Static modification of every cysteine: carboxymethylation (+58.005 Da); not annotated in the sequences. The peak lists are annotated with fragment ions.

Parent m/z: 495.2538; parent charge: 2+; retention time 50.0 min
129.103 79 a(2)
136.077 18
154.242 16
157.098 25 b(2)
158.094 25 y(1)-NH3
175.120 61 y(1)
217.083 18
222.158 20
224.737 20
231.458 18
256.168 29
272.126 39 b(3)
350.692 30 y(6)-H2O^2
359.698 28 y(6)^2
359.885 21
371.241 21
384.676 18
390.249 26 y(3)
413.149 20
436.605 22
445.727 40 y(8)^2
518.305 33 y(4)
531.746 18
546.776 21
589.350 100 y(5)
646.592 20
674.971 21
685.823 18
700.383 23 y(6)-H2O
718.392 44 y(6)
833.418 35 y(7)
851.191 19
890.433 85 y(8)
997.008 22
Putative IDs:
* VGDEAQSKR: confident, 99%
Modified residues: none
Calculated monoisotopic mass: 988.4938 Da
Error: -0.7 ppm
Explained intensity: 64%
Bonds covered: 7 of 8
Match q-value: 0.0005
Precursor neutral mass: 988.493 Da
Termini: one end was not made by the enzyme
Order not fixed by the main ion series: S7-K8

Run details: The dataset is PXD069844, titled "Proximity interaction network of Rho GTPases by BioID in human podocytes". The specimen is from Homo sapiens. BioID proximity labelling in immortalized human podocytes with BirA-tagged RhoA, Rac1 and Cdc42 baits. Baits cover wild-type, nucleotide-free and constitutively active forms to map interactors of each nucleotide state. Enzymatic digestion was performed using trypsin. Note that the instrument was Orbitrap Fusion.